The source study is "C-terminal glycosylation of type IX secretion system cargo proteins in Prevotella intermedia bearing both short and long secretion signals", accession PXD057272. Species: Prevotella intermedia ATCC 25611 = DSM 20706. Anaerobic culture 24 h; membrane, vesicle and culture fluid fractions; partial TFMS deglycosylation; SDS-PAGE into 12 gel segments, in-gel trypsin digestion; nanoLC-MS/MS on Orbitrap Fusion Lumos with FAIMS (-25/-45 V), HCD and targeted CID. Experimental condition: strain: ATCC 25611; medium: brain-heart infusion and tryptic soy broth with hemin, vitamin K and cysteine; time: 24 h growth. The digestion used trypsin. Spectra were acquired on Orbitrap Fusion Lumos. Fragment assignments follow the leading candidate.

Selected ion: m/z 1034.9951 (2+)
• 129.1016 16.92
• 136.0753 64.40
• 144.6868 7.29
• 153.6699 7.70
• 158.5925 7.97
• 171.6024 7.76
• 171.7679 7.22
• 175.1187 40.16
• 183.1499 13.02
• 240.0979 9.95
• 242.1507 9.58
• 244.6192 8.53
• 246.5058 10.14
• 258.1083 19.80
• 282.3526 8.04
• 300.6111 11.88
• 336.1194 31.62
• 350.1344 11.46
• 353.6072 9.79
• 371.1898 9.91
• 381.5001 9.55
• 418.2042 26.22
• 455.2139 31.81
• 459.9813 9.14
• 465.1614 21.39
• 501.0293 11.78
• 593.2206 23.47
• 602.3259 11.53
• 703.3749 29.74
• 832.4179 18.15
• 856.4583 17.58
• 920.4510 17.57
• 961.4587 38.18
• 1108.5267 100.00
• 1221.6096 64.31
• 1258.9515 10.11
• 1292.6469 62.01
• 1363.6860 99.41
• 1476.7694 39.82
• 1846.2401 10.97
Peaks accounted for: y1 +R 175.1187 | y3 +NE 418.2042 | y5 +AI 602.3259 | y6 +T 703.3749 | y7 +E 832.4179 | y10 +LFE 1221.6096 | y11 +A 1292.6469 | y12 +A 1363.6860 | y13 +I 1476.7694 | b3 +DGY 336.1194 | b4 +E 465.1614 | b5 +Q 593.2206 | b9 961.4587 | b10 +F 1108.5267 | internal EQ-H2O 240.0979 | internal QI 242.1507 | internal EQ 258.1083 | internal GYE 350.1344 | internal EQI 371.1898 | Y immonium 136.0753
Peptide matches:
1) DGYEQIAALFEETAINER (confidence 0.99)
Modified residues: none
Mass error: +0.4 ppm
Intensity explained: 76%
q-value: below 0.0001
Neutral mass: 2067.976 Da